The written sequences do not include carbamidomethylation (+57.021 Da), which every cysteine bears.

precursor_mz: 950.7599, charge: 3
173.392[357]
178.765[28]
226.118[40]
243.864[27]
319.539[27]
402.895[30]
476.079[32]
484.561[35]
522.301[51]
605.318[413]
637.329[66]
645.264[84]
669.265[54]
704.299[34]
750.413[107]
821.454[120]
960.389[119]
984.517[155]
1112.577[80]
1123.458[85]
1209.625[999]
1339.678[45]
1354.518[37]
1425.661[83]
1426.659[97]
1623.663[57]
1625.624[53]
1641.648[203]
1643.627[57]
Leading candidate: TYHENPSMYGSSASEPGAYAIDLFSR (good)
Elemental formula: C125H180N32O43S; Calculated mass: 2849.2603 Da; Bond coverage: 10 of 25; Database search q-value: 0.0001; Neutral mass: 2849.258 Da
Peak assignments: 226.118 -> internal-PGA; 522.301 -> y_4; 605.318 -> y_11^2; 637.329 -> y_5; 645.264 -> b_5; 669.265 -> b_12-17^2; 750.413 -> y_6; 821.454 -> y_7; 960.389 -> b_8; 984.517 -> y_8; 1112.577 -> y_10; 1123.458 -> b_9; 1209.625 -> y_11; 1641.648 -> b_15

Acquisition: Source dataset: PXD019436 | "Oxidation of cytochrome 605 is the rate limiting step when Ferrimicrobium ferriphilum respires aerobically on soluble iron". Material from Ferrimicrobium acidiphilum DSM 19497 was analysed. Sample details: run type: fraction series; strain: DSM 19497; material: cells; fraction: basic reverse phase fraction 11. Proteins were digested with trypsin. Spectra were acquired by HCD fragmentation; the instrument was Orbitrap Fusion.